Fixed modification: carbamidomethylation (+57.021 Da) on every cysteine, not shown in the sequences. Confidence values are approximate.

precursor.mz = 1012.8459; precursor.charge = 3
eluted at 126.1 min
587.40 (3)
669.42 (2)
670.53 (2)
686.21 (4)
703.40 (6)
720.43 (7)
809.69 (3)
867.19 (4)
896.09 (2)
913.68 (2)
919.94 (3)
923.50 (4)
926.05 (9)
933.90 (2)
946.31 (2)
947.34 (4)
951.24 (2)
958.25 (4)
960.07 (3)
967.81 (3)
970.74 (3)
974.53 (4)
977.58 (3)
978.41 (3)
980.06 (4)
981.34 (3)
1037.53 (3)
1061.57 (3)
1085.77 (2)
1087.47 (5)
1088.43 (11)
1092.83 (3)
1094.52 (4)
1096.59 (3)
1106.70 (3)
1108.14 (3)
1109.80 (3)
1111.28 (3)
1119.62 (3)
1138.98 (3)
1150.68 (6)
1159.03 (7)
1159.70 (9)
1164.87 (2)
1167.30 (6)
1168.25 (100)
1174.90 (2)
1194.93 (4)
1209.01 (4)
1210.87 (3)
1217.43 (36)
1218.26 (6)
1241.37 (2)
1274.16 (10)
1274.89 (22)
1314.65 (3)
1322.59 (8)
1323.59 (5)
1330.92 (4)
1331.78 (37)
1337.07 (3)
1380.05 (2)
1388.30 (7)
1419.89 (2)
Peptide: DFLNNVCTNIIDLTSKKQLVYYGGNF - high
Mods: only the fixed ones
Theoretical neutral mass: 3035.5063 Da
Protein match: Uncharacterized ABC transporter ATP-binding protein C16H5.08c (SPBC16H5.08c, O42943)
Protein's organism: Schizosaccharomyces pombe
Order not fixed by the main ion series: D1-N4, C7-I10, I11-V20, Y21-F26
Peaks accounted for: y6 720.43; y16(2+) 923.50; y21(2+) 1217.43; y22(2+) 1274.16; b6 703.40

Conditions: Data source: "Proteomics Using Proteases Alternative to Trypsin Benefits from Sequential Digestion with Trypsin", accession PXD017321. The sample derives from Schizosaccharomyces pombe OY26. The sample: strain: oy26; material: whole cell lysate; extract: in-gel digest with AspN. Enzyme: Asp-N. Precursors were fragmented using CID; instrument: LTQ Orbitrap Elite. MS2 resolution: low (0.5 m/z tolerance).